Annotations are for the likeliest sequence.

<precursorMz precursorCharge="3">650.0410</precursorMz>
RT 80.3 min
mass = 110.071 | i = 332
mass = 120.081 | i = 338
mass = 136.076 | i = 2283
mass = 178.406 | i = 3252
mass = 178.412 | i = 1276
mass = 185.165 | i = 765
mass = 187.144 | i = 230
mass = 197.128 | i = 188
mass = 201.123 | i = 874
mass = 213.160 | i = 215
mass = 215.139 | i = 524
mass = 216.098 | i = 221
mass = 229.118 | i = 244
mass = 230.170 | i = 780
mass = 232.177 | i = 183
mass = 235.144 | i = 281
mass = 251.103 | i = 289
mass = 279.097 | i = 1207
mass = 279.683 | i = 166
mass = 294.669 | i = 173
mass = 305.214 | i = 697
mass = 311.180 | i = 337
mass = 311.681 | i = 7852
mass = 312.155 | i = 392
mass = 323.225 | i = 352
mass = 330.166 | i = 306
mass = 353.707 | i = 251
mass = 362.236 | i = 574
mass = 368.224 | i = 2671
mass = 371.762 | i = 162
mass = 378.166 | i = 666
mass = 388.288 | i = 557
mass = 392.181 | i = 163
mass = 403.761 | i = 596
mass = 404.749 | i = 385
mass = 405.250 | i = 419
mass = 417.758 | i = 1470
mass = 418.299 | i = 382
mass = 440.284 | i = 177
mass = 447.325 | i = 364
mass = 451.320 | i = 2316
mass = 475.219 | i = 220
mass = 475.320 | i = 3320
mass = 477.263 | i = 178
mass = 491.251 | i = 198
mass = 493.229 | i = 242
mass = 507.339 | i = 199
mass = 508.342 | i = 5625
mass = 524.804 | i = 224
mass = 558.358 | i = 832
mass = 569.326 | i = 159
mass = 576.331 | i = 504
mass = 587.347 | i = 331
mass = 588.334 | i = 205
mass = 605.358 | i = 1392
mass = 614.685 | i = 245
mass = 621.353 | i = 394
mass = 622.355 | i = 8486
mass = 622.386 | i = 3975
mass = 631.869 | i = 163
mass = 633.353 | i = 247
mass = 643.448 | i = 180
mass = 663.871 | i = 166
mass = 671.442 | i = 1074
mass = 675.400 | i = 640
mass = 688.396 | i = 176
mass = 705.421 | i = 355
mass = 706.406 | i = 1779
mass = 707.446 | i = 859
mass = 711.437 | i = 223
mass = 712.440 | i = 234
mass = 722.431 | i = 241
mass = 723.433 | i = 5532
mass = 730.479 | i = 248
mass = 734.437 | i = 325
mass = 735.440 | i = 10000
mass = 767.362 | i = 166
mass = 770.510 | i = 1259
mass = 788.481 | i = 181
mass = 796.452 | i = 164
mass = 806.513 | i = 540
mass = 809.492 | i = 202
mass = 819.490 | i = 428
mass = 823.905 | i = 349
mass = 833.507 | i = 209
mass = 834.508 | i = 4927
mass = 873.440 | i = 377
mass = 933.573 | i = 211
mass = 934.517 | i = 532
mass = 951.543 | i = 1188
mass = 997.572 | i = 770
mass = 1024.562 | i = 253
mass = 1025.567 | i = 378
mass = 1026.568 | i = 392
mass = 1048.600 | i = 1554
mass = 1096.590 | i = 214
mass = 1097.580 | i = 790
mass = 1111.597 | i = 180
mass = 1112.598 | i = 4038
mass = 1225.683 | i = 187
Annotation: 451.320 y1, 508.342 y2, 622.386 y3, 723.433 y4, 951.543 y6, 362.236 b1, 475.320 b2, 622.355 b3, 735.440 b4, 834.508 b5, 997.572 b6, 1112.598 b7, 1225.683 b8, 605.358 y3-NH3, 705.421 y4-H2O, 706.406 y4-NH3, 353.707 y4-NH3++, 819.490 y5-NH3, 934.517 y6-NH3, 1096.590 y7-H2O, 1097.580 y7-NH3, 558.358 b3-CH4SO, 671.442 b4-CH4SO, 770.510 b5-CH4SO, 933.573 b6-CH4SO, 1048.600 b7-CH4SO, 447.325 a2, 707.446 a4, 806.513 a5, 185.165 internal LV-CO, 187.144 internal IT-CO, 197.128 internal IT-H2O, 201.123 internal DI-CO, 213.160 internal LV, 215.139 internal IT, 216.098 internal TN, 229.118 internal DI, 251.103 internal YD-CO, 279.097 internal YD, 312.155 internal DIT-H2O, 330.166 internal DIT, 378.166 internal VYD, 392.181 internal YDI, 491.251 internal LVYD, 493.229 internal YDIT, 136.076 immonium Y, 305.214 tag ion
Shortlist:
1) [TMTpro]-GIM[Oxidation]LVYDITNGK[TMTpro] 0.99
PTMs: a TMTpro tag on the N-terminus, oxidation on M3 and a TMTpro tag on K12 | Molecular formula: C75[13C]14H148N16[15N]4O25S | Precursor error: +0.8 ppm | Share of listed intensity explained: 71% | Bonds covered: 11 of 11 | Taxon: Homo sapiens | Observed mass: 1947.101 Da | Order not shown by the fragments: none

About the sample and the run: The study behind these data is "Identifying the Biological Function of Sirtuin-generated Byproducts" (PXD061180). The sample originates from Homo sapiens. Sample conditions: strain: HCT116; material: cell lysate; extract: soluble fraction after 48-58 °C heat gradient; multiplexed treatments: water control, O-acetyl-ADP-ribose, ADP-ribose, nicotinamide, NAD, AMP (1 mM each). Digested with trypsin. The instrument was Orbitrap Fusion Lumos, and the fragmentation method was HCD.